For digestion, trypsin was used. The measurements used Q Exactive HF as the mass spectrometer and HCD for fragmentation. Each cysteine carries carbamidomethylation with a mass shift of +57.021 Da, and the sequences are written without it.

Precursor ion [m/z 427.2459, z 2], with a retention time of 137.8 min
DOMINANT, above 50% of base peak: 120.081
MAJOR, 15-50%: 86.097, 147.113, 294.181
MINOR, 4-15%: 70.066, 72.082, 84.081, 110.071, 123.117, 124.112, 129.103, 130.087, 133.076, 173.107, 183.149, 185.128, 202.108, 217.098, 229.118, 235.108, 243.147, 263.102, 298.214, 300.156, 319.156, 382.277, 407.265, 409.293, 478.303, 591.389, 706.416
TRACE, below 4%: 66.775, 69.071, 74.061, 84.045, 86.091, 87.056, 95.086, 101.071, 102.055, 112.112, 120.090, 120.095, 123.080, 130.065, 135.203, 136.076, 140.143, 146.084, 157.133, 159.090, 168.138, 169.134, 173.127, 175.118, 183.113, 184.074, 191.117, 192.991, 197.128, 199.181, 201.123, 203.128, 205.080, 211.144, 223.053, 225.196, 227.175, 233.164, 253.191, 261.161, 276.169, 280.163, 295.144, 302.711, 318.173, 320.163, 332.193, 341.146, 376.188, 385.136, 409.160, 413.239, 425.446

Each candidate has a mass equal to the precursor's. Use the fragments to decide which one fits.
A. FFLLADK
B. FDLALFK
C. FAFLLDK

B.

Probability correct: 99%
Fragment annotation: 147.113 (y1), 294.181 (y2), 407.265 (y3), 478.303 (y4), 591.389 (y5), 706.416 (y6), 263.102 (b2), 376.188 (b3), 129.103 (y1-18), 130.087 (y1-17), 276.169 (y2-18), 235.108 (a2), 157.133 (internal LA-28), 185.128 (internal LA), 201.123 (internal DL-28), 229.118 (internal DL), 233.164 (internal LF-28), 261.161 (internal LF), 298.214 (internal LAL), 300.156 (internal DLA), 413.239 (internal DLAL), 84.081 (Imm-K-17), 86.097 (Imm-L/I), 120.081 (Imm-F)